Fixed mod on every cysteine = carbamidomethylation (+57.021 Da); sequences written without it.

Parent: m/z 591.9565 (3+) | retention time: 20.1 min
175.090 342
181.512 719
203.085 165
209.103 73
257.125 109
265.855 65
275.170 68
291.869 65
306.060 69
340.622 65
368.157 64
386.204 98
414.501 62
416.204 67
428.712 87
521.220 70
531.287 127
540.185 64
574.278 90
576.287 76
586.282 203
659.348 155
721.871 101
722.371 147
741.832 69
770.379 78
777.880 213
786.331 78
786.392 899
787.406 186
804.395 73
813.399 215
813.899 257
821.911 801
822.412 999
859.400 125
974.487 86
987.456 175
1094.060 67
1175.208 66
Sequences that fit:
1. MAEERELQQQQQQK, almost certain, 99%
PTMs: none
Chemical formula: C71H120N24O27S
Monoisotopic mass: 1772.8475 Da
Error: +0.1 ppm
Intensity explained: 73%
Backbone bonds with an ion: 8 of 13
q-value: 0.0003
Protein match: Uncharacterized protein (CHLRE_07g357600v5, A0A2K3DLS8)
Organism: Chlamydomonas reinhardtii
Precursor neutral mass: 1772.848 Da
Ion assignments:
- 275.170: y2 +QK
- 531.287: y4 +QQ
- 659.348: y5 +Q
- 787.406: y6 +Q
- 721.871: y11(2+)
- 786.392: y12(2+) +E
- 821.911: y13(2+) +A
- 203.085: b2 +MA
- 859.400: b7
- 987.456: b8 +Q
- 386.204: y3-17
- 770.379: y6-17
- 777.880: y12-17(2+)
- 813.399: y13-17(2+)
- 741.832: b12-17(2+)
- 175.090: a2
- 586.282: precursor-17(3+)
- 257.125: internal QQ
- 722.371: y11(2+)+i
- 813.899: y13-17(2+)+i
- 822.412: y13(2+)+i

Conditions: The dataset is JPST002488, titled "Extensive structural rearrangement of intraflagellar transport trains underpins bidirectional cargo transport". Taxon: Chlamydomonas reinhardtii. Experimental condition: strain: CC-4422 (dhc1b-3, mt+); genotype: dhc1b-3 temperature-sensitive dynein-2 heavy chain mutant; material: cilia; treatment: 34 °C for 10 hours, in situ DSSO cross-linking; medium: Tris-acetate-phosphate (TAP); extract: DSSO cross-linked peptides, size exclusion chromatography fraction; fraction: SEC B12. Protease used: trypsin. Acquisition instrument: Orbitrap Eclipse.